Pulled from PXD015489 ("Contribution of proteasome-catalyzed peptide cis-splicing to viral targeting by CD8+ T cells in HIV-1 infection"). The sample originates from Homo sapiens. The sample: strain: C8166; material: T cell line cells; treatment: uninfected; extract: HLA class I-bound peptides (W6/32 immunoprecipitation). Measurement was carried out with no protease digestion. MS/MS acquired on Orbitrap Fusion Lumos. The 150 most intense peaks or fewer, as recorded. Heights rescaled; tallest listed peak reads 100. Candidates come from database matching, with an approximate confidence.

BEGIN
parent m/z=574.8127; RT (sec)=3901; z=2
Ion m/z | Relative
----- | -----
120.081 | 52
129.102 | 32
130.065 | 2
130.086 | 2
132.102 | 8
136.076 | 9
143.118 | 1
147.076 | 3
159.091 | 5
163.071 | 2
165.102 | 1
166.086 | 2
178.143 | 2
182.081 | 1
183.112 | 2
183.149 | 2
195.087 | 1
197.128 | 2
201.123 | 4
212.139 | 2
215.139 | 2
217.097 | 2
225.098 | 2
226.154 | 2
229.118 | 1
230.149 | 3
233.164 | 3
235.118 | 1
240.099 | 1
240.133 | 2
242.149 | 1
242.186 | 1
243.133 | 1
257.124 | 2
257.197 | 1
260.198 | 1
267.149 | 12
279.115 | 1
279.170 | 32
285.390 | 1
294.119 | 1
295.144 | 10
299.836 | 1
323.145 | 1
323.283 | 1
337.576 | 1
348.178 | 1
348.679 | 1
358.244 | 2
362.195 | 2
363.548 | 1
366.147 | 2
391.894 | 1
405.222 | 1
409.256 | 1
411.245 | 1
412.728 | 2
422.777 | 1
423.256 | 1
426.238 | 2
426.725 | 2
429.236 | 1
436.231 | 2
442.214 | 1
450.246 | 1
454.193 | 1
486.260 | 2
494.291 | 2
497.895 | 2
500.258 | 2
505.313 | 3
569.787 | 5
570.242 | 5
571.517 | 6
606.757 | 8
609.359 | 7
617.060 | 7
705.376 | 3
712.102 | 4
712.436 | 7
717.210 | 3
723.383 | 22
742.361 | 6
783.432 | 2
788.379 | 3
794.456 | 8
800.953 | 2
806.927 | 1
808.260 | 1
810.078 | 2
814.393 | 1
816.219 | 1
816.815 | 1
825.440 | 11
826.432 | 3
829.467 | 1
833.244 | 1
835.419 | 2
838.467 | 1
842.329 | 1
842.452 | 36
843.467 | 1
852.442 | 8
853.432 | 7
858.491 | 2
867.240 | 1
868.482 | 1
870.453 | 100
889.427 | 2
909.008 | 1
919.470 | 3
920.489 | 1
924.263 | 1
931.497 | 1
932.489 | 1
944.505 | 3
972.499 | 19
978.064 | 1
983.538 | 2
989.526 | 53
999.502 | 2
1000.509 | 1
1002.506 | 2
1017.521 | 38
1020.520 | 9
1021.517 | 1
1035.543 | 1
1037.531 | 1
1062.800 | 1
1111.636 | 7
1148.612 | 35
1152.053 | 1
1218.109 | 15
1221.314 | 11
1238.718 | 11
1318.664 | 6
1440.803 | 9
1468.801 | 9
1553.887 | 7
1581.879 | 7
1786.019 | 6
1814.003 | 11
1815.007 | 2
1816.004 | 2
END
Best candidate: KTKSMFFFL
P(correct): 0.99
Alternative assignments: none in contention
Formula: C57H85N11O12S
Monoisotopic mass: 1147.6100 Da
Precursor mass error: +0.7 ppm
Share of listed intensity explained: 52%
Backbone bonds with an ion: 6 of 8
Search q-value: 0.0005
Protein match: Splicing factor 3B subunit 3 (SF3B3, Q15393)
Observed mass: 1147.611 Da
Order taken from the database: S4-F6
Fragment ions: y1+ (132.102); y2+ (279.170); y3+ (426.238); y7+ (919.470); y8+ (1020.520); b2+ (230.149); b3+ (358.244); b6+ (723.383); b6++ (362.195); b7+ (870.453); b8+ (1017.521); y8-H2O+ (1002.506); b2-H2O+ (212.139); b6-H2O+ (705.376); b7-H2O+ (852.442); b7-NH3+ (853.432); b7-H2O++ (426.725); b8-H2O+ (999.502); b8-H2O++ (500.258); a7+ (842.452); a8+ (989.526); p+ (1148.612); internal SMF (366.147); internal FFF (442.214); imm F (120.081); b8-H2O+ iso1 (1000.509); y8+ iso1 (1021.517)